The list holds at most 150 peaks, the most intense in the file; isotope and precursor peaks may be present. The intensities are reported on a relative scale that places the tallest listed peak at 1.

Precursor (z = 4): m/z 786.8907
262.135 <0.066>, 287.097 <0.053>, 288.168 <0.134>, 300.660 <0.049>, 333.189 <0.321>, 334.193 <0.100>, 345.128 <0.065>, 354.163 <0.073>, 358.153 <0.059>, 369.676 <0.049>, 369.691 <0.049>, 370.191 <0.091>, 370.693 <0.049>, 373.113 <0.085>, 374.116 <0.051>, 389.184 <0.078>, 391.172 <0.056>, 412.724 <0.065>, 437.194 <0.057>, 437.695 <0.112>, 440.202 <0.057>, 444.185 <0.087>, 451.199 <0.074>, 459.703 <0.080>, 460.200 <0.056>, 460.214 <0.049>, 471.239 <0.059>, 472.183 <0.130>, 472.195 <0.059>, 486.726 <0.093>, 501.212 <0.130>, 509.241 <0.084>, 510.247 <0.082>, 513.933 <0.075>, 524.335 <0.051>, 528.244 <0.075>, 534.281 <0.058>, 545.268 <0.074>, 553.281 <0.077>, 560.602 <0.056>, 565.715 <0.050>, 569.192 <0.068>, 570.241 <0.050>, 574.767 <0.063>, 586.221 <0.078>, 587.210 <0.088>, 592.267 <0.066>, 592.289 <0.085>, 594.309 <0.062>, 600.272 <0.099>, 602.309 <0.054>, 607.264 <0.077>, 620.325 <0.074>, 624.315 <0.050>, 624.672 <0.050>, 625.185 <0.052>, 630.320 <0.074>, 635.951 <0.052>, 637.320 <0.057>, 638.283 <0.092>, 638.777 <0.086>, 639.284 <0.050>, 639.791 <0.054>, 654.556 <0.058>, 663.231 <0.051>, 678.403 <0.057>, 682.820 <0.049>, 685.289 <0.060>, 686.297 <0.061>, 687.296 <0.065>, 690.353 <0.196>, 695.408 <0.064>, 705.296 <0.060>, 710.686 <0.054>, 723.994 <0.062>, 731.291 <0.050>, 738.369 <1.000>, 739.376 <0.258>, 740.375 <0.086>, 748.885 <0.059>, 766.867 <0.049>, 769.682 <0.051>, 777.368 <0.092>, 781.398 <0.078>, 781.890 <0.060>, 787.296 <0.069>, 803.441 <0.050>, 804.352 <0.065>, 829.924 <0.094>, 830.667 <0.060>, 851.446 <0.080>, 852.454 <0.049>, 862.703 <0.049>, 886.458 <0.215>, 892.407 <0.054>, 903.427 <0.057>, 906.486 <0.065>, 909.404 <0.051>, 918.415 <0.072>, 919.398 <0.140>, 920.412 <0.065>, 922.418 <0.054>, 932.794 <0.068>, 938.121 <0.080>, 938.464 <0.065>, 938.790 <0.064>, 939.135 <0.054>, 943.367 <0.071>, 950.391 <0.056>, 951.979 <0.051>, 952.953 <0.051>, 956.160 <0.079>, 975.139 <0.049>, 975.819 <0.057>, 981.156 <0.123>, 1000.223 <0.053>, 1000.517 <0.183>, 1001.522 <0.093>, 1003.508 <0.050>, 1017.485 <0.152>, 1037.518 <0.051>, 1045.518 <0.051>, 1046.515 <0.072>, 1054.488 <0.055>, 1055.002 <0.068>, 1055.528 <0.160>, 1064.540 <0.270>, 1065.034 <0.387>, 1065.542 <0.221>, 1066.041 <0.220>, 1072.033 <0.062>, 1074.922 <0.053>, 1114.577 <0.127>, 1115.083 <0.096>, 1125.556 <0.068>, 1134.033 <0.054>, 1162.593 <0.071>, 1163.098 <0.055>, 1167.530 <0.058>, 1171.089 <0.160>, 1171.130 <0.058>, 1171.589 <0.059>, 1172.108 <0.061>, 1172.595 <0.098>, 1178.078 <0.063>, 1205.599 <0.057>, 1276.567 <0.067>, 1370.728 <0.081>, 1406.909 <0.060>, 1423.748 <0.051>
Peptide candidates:
  [Carbamidomethyl]-FKPDC[Carbamidomethyl]VNVEEVLPHWLSWLPLHEDK (65%)
  FK[Carbamidomethyl]PDC[Carbamidomethyl]VNVEEVLPHWLSWLPLHEDK (5%)
  something else (30%)
Same sequence; the site is what is uncertain.
Peak labels under the best match: 262.135 is y2, 333.189 is b2, 334.193 is b2 isotope, 369.691 is y6^2, 373.113 is int(PDC[Carbamidomethyl]), 391.172 is y3, 451.199 is b7-17^2, 459.703 is b7^2, 471.239 is int(EEVL), 472.183 is int(PDC[Carbamidomethyl]V), 509.241 is b8^2, 528.244 is y4, 545.268 is b4, 553.281 is y13^3, 586.221 is int(PDC[Carbamidomethyl]VN), 592.267 is int(PLHED), 638.283 is b10^2, 685.289 is int(PDC[Carbamidomethyl]VNV), 687.296 is b5-18, 705.296 is b5, 738.369 is y6, 739.376 is y6 isotope, 740.375 is y6 2nd isotope, 804.352 is b6, 851.446 is y7, 852.454 is y7 isotope, 918.415 is b7, 938.121 is y23^3, 938.464 is y23^3 isotope, 1017.485 is b8, 1037.518 is y8, 1045.518 is b17-18^2, 1054.488 is b17^2, 1055.528 is y17-18^2, 1064.540 is y17^2, 1065.034 is y17^2 isotope, 1065.542 is y17^2 2nd isotope, 1066.041 is y17^2 3rd isotope, 1162.593 is y19-17^2, 1163.098 is y19-17^2 isotope, 1171.089 is y19^2, 1171.589 is y19^2 isotope, 1423.748 is y11

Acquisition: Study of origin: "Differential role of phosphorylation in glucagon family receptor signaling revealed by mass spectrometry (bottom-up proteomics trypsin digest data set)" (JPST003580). Organism: Homo sapiens. Sample details: strain: FreeStyle 293-F; material: cells; treatment: GIP (1-42); dose: 1 µM; time: 10 min. Protease used: trypsin.